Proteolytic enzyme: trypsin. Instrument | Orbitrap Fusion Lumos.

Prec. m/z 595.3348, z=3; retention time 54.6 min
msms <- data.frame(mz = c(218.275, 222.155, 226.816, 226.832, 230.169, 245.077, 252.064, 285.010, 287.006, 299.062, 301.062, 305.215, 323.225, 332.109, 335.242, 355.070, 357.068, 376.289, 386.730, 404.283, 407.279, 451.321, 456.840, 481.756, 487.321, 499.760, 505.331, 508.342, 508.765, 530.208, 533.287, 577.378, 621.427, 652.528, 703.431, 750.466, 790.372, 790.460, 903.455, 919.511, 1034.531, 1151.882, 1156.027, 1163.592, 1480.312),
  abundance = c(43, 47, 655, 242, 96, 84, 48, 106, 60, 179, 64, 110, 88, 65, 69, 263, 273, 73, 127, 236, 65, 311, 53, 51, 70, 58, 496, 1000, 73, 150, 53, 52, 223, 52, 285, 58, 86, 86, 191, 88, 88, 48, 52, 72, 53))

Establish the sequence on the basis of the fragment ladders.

Precursor record: m/z 595.3348 | charge 3+ | neutral mass 1782.983 Da.

y ions: C-terminus first, starting mass water plus a proton (19.018):
y1 451.321: +432.303 = K(+304.21)
y2 508.342: +57.021 = G
y3 621.427: +113.085 = L/I
y4 750.466: +129.039 = E
The last y ion falls 1033.52 short of MH+, which corresponds to a gap, left open

b series, N-terminal residue first, counted from a proton (1.007):
b1 404.283: +403.276 = V with the terminal +304.21
b2 505.331: +101.048 = T
b4 703.431: +198.100 = possibly P + T (order not shown)
b5 790.460: +87.029 = S
b6 919.511: +129.051 = E
b7 1034.531: +115.020 = D
b8 1163.592: +129.061 = E
What remains between the final b ion and the whole peptide (MH+, less water)? 602.39 = a gap, left open

Combined: [TMTpro]-VT[gap 198.100]SEDELGK[TMTpro]. These steps give only the mass of each gap. L stands for leucine or isoleucine, which have the same mass.

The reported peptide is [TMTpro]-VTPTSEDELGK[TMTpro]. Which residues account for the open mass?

198.100: PT, 198.100 by calculation
Peptide mass: 1782.986 Da (calculated).

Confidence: 0.99
Fragment matches: 245.077: int ED; 305.215: intact tag; 332.109: int SED; 376.289: a1; 404.283: b1; 451.321: y1; 487.321: b2-H2O; 505.331: b2; 508.342: y2; 530.208: int PTSED; 621.427: y3; 703.431: b4; 750.466: y4; 790.460: b5; 919.511: b6; 1034.531: b7; 1163.592: b8